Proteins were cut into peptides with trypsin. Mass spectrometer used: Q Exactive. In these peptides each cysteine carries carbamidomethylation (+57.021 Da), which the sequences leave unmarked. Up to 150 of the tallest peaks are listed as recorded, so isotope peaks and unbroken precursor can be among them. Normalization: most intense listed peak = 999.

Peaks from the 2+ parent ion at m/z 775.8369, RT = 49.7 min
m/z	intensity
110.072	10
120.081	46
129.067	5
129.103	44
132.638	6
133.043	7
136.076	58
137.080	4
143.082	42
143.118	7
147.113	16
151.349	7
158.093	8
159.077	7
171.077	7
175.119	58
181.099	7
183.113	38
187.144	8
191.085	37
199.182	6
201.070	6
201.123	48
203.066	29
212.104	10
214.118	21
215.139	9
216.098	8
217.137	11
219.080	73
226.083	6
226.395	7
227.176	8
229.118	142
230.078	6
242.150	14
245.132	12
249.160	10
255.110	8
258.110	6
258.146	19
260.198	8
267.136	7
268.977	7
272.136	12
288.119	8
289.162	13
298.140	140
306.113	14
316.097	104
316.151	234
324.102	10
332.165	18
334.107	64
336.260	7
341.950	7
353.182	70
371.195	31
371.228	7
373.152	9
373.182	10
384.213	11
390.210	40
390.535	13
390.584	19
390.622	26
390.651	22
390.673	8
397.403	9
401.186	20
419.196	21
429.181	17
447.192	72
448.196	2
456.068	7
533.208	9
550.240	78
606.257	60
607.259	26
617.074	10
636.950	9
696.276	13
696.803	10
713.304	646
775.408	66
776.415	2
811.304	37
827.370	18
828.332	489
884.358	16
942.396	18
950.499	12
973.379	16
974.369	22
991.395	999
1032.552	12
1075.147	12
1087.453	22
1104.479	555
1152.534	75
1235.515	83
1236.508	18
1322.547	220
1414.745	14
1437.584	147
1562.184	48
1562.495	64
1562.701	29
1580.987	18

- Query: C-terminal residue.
  Arginine (R)

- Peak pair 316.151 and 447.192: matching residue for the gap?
  Difference 131.041, in line with methionine (M) (residue mass 131.040).

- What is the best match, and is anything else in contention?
  IDSMLYDYCTNR (99%)

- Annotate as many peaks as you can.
  y7 (991.395); y5 (713.304); y8 (1104.479); y6 (828.332); b3 (316.151); y10 (1322.547); y11 (1437.584); b2 (229.118); b3-H2O (298.140); internal DSM-H2O (316.097); y9 (1235.515); y4 (550.240); internal SM (219.080); b4 (447.192); internal DSM (334.107); imm(Y) (136.076); y1 (175.119); a2 (201.123); y3 (390.210); internal SM-CO (191.085); y6-NH3 (811.304); internal DS (203.066); y7-NH3 (974.369); y8-NH3 (1087.453); a4 (419.196); y9 isotope (1236.508); internal SML (332.165); b4-H2O (429.181); y7-H2O (973.379); y2 (289.162); y5-NH3 (696.276); y2-NH3 (272.136); internal ML (245.132); internal ML-CO (217.137); internal YC (324.102); y3-NH3 (373.182); y1-NH3 (158.093); internal TN (216.098); imm(C(cam)) (133.043); internal SM-H2O (201.070); imm(Y) isotope (137.080); b4 isotope (448.196)
Probable co-eluting peptide: SAVAAPIDSIYCER [z=2] - b2 (159.077); b3 (258.146); y6 (827.370); y7 (942.396); y9 (1152.534)